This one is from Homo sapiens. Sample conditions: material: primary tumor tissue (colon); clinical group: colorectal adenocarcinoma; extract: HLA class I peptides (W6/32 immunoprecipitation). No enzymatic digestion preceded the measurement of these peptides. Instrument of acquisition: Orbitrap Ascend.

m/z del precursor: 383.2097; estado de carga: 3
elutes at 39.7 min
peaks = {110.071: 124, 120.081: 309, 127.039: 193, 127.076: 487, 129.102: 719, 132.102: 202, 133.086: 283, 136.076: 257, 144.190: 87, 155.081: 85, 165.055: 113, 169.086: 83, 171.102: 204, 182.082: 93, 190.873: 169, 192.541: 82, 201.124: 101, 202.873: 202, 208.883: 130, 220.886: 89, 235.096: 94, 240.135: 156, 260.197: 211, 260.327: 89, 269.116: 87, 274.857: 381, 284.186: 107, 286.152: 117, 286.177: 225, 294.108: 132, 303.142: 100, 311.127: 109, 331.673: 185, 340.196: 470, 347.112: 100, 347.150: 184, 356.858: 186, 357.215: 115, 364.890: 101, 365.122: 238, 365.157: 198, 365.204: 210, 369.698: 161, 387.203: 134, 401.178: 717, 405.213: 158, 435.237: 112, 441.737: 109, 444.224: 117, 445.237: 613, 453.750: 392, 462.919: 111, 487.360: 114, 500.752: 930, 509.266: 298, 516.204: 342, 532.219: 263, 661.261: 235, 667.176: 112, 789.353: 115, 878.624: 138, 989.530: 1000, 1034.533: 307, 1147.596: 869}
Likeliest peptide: REDMEKVKL
Estimated probability: 90%
Modifications: none; Calculated monoisotopic mass: 1146.6067 Da; Explained intensity: 13%; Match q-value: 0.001; Protein: Adenylate cyclase type 1 (ADCY1, Q08828); Location: 823-831; Residues whose order the peaks leave open: R1-E2
Peak labels: b3 = 401.178; b4 = 532.219; b5 = 661.261; y2 = 260.197; y1 = 132.102; b2 = 286.152; b6 = 789.353; y4 = 487.360